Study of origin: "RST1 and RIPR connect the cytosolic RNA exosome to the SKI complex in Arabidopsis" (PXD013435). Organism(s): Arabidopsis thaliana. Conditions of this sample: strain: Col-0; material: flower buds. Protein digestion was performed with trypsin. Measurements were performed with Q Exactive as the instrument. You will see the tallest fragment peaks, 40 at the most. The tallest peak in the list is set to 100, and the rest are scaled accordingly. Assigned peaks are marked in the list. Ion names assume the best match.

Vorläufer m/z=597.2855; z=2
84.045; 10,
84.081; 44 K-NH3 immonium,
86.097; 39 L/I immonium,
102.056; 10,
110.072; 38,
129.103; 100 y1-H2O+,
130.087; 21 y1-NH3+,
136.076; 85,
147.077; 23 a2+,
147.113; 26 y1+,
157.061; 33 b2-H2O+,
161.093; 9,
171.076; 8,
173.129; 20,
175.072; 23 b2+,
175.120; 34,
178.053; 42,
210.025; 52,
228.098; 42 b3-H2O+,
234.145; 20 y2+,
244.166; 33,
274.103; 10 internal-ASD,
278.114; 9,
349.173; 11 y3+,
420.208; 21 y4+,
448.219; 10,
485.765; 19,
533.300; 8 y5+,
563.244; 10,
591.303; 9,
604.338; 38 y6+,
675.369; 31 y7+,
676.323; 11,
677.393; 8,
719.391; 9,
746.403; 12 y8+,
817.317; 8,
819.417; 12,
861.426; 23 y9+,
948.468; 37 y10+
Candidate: SSASDAAAIADSK
Reliability: secure, 99%
Modified residues: none
Calculated monoisotopic mass: 1192.5572 Da
Explained intensity: 56%
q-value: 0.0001
Measured neutral mass: 1192.556 Da
Stretches of unproven order: none